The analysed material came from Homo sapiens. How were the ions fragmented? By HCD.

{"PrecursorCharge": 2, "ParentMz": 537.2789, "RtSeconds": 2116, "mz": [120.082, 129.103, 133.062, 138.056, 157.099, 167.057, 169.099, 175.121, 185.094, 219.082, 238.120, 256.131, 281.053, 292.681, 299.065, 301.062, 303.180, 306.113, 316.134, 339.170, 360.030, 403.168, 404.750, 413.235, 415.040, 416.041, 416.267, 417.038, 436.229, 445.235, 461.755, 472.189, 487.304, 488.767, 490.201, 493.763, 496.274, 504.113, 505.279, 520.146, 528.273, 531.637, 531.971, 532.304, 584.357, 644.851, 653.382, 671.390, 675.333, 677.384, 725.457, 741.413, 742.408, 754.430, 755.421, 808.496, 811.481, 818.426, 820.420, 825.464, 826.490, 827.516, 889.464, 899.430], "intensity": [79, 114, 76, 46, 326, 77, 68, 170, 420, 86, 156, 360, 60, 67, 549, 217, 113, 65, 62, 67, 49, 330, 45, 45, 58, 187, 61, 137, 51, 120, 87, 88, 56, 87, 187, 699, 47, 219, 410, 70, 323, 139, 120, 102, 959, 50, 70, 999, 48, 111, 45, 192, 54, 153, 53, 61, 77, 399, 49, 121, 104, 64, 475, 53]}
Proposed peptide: SPAM[Oxidation]SPALQR, confident
Modifications: oxidation on M4 | Molecular formula: C44H76N14O15S | Monoisotopic mass: 1072.5335 Da | Share of listed intensity explained: 69% | Measured neutral mass: 1072.543 Da
Peak assignments: 671.390 (y6); 584.357 (y5); 493.763 (y9^2+); 889.464 (y8); 185.094 (b2); 505.279 (parent-64^2+); 818.426 (y7); 256.131 (b3); 403.168 (b4); 157.099 (a2); 528.273 (parent-18^2+); 490.201 (b5); 175.121 (y1); 238.120 (b3-18); 754.430 (y7-64); 825.464 (y8-64); 445.235 (y8^2+); 303.180 (y2); 472.189 (b5-18); 219.082 (internal AM[Oxidation]); 653.382 (y6-18); 169.099 (internal PA); 292.681 (y5^2+); 339.170 (b4-64); 306.113 (internal AM[Oxidation]S); 316.134 (internal PAM[Oxidation]); 416.267 (y3); 487.304 (y4); 899.430 (b9); 436.229 (y8-18^2+); 413.235 (y8-64^2+)